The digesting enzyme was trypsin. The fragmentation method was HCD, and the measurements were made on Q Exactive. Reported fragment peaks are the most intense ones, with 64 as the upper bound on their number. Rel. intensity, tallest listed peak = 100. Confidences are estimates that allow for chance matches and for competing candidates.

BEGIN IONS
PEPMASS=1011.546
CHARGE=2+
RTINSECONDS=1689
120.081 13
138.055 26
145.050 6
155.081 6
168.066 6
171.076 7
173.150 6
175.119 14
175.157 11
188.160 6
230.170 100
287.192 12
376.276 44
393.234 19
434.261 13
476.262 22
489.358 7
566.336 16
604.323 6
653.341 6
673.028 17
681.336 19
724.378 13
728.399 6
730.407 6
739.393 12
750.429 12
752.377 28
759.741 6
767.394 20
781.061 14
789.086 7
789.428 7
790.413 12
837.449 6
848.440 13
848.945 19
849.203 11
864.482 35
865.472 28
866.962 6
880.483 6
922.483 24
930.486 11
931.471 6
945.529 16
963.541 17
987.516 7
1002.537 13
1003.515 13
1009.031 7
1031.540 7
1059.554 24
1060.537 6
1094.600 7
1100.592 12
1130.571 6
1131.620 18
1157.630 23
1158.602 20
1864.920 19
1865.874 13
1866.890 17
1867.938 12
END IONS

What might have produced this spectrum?
(+229.16)-YSNSALGHVNC(+57.02)TIK(+229.16) (confidence 0.99)

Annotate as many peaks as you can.
376.276 = y1, 489.358 = y2, 750.429 = y4, 864.482 = y5, 963.541 = y6, 1100.592 = y7, 1157.630 = y8, 393.234 = b1, 681.336 = b4, 752.377 = b5, 865.472 = b6, 922.483 = b7, 1059.554 = b8, 1158.602 = b9, 945.529 = y6-H2O, 848.440 = b6-NH3, 653.341 = a4, 724.378 = a5, 1031.540 = a8, 1002.537 = precursor-H2O++, 230.170 = tag ion

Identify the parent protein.
Reticulon-4 (RTN4, Q9NQC3), residues 1091 to 1104.